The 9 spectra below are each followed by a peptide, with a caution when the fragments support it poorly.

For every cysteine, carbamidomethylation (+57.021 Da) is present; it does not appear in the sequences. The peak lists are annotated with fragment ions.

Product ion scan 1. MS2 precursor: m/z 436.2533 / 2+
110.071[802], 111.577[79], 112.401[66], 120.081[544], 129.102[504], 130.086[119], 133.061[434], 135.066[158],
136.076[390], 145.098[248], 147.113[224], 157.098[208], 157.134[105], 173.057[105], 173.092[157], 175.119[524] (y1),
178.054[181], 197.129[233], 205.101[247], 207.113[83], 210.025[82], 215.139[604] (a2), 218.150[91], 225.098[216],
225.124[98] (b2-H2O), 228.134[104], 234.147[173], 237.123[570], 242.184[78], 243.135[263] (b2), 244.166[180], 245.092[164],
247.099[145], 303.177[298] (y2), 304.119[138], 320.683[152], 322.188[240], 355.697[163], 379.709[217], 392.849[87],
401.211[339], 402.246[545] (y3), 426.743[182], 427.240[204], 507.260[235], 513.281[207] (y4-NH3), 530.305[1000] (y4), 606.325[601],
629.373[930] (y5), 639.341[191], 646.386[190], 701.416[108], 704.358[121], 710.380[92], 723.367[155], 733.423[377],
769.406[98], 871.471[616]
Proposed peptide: ELVQVQR, 98%
Molecular formula: C37H66N12O12; Measured neutral mass: 870.492 Da

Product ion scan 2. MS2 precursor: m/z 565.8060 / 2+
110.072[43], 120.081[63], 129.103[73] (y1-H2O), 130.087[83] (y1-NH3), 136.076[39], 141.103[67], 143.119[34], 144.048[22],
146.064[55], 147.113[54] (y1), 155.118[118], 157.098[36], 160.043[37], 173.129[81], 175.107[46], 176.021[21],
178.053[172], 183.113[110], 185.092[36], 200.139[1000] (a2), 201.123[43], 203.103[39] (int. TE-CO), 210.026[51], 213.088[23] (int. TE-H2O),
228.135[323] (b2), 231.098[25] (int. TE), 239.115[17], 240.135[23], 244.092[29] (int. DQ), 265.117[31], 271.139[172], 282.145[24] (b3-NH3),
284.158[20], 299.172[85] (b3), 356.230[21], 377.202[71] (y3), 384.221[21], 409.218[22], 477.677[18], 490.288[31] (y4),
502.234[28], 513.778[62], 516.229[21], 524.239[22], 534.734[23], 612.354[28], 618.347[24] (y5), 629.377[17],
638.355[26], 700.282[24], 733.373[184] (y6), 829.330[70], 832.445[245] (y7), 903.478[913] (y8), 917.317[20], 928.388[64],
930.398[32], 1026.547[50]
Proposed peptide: NIAVDQLTEK, 99%
Molecular formula: C48H83N13O18; Measured neutral mass: 1129.597 Da

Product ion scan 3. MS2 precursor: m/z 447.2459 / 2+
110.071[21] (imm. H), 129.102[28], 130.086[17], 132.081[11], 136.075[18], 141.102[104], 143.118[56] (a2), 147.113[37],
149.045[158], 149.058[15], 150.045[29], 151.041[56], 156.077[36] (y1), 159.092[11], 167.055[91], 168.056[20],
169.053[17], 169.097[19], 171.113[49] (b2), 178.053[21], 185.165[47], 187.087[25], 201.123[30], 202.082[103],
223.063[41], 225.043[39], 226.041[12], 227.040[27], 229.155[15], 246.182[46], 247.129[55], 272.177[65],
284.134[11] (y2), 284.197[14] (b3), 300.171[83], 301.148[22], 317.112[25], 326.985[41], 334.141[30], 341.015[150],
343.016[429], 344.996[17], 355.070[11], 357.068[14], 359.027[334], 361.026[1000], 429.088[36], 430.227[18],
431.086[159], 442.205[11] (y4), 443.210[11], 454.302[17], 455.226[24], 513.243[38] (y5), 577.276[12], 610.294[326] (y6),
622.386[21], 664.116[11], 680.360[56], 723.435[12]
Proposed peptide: GLIPAGTQH, 80%
Measured neutral mass: 892.477 Da

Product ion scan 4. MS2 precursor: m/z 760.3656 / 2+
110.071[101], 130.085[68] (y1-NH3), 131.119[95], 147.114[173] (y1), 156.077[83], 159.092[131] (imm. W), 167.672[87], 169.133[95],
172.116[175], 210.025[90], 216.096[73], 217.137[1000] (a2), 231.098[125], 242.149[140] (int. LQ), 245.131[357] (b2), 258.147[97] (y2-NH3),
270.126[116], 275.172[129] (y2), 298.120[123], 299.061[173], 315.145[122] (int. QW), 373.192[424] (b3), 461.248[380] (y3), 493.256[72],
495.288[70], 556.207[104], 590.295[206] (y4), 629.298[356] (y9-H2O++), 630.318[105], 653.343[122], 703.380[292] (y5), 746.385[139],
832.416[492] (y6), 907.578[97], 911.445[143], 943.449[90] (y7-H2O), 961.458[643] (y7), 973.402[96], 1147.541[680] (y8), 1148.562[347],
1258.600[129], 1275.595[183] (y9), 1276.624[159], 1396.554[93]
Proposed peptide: MLQWEELEWQK, 99%
Molecular formula: C70H102N16O20S; Measured neutral mass: 1518.717 Da

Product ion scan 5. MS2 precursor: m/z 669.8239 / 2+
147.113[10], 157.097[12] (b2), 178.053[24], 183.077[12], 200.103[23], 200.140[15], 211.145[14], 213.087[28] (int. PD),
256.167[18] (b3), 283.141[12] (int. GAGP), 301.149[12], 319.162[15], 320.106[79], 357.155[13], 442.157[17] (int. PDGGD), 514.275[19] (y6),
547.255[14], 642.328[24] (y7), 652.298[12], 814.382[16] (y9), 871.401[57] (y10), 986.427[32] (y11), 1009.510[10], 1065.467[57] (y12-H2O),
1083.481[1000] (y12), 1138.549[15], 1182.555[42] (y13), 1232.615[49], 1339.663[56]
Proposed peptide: VGVPDGGDQGGAGPR, 99%
Molecular formula: C54H87N19O21; Measured neutral mass: 1337.633 Da

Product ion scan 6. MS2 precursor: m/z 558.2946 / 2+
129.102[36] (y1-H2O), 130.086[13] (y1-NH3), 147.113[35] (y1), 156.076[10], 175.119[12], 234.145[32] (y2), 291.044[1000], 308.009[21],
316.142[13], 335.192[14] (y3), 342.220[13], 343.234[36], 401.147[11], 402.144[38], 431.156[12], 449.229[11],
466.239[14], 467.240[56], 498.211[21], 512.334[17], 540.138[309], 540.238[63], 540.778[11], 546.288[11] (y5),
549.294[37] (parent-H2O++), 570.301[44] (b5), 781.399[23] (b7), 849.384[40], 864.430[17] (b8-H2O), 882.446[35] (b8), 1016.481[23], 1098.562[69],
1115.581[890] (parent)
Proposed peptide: RPTTNPNTSK, 90%
Molecular formula: C45H78N16O17; Measured neutral mass: 1114.575 Da

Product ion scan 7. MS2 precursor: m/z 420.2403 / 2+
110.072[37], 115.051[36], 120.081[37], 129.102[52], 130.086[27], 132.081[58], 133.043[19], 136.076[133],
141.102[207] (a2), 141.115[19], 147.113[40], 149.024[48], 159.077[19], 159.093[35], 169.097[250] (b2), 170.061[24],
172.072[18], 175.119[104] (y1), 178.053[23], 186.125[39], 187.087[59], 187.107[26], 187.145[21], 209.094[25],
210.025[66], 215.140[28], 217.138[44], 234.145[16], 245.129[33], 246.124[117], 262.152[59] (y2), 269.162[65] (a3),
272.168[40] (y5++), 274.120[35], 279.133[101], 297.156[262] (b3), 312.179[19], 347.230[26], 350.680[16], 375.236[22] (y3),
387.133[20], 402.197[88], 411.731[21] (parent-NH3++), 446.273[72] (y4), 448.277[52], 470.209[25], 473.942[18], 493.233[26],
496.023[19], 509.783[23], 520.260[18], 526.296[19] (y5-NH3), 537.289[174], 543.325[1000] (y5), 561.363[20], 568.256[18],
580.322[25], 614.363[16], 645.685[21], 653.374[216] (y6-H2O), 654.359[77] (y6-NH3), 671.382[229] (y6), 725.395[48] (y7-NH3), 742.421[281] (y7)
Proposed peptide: PAQPALSR, 99%
Molecular formula: C36H62N12O11; Measured neutral mass: 838.466 Da

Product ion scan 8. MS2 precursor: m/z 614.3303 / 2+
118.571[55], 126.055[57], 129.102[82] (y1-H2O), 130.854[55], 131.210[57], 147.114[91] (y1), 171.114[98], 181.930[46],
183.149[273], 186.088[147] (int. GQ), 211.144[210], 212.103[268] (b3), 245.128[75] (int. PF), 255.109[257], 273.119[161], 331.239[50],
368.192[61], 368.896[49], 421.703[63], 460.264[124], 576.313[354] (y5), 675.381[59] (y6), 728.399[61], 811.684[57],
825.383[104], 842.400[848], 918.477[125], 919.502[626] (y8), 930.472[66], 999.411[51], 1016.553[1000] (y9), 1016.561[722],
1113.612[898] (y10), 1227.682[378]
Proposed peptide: GGPPPFVPFGQK, 99%
Molecular formula: C60H86N14O14; Measured neutral mass: 1226.646 Da

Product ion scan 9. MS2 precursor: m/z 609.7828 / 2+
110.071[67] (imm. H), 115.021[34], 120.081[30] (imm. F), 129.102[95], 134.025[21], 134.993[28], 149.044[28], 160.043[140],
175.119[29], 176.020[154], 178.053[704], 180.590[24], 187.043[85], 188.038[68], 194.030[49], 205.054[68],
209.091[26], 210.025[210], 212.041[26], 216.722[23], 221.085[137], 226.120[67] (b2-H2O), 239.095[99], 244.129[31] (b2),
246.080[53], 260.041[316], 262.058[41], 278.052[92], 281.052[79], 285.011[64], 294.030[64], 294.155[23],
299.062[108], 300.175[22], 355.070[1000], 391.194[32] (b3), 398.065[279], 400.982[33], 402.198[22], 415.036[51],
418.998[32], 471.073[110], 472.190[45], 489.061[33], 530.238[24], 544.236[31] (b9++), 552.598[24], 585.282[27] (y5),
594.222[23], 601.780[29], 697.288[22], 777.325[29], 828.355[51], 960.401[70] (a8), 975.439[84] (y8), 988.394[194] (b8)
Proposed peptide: DKFNECGHVL, 75%
Measured neutral mass: 1217.551 Da

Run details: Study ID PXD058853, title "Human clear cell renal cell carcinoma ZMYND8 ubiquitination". The material is from Homo sapiens. The study asks how the ubiquitin ligase adaptor SPOP modifies ZMYND8 in clear cell renal cell carcinoma and drives mTOR inhibitor resistance. For this dataset, tagged ZMYND8 was co-expressed with ubiquitin and SPOP in 293T cells and immunopurified (anti-HA or anti-Flag) to map ubiquitination sites. The sample was digested using trypsin. The mass spectrometer was LTQ Orbitrap Elite. Charge deconvolution was applied to those fragments whose charge was readable.